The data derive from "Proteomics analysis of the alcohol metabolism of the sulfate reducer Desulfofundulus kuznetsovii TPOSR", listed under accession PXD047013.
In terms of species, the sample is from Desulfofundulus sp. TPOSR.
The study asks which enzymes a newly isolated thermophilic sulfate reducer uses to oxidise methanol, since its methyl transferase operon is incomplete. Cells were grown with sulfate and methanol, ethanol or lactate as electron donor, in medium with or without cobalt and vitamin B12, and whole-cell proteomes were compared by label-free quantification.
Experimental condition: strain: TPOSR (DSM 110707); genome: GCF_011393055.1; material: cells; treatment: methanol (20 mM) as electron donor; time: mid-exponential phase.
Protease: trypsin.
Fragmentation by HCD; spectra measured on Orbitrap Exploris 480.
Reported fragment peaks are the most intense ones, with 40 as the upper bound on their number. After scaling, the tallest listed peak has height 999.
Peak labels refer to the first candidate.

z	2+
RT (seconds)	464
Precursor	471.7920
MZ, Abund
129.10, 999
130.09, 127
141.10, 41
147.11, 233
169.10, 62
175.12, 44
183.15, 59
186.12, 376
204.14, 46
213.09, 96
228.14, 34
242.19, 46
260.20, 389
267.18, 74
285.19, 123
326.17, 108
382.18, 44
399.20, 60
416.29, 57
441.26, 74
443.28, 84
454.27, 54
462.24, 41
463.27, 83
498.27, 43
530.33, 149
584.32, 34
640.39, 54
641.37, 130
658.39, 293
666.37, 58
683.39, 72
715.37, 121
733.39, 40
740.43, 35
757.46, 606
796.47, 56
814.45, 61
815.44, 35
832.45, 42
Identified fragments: y1-18 129.10; y1-17 130.09; y1 147.11; b2-17 169.10; b2 186.12; internal-VQ 228.14; y2-18 242.19; y2 260.20; b3-18 267.18; b3 285.19; y4 416.29; y8^2 443.28; parent-17^2 463.27; y5 530.33; b6 584.32; y6-17 641.37; y6 658.39; b7-17 666.37; b7 683.39; y7-17 740.43; y7 757.46; b8 796.47
Possible peptides:
  GKVQNGVLK (high, 99%)
PTMs: none
Formula: C41H75N13O12
Monoisotopic mass: 941.5658 Da
Error: +3.8 ppm
Intensity explained: 79%
Cleavages seen: 8 of 8
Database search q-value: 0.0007
Protein match: Alanine--tRNA ligase (alaS, A0A1M6ID53)
Protein positions: 535-543
Neutral mass: 941.569 Da
Order not shown by the fragments: none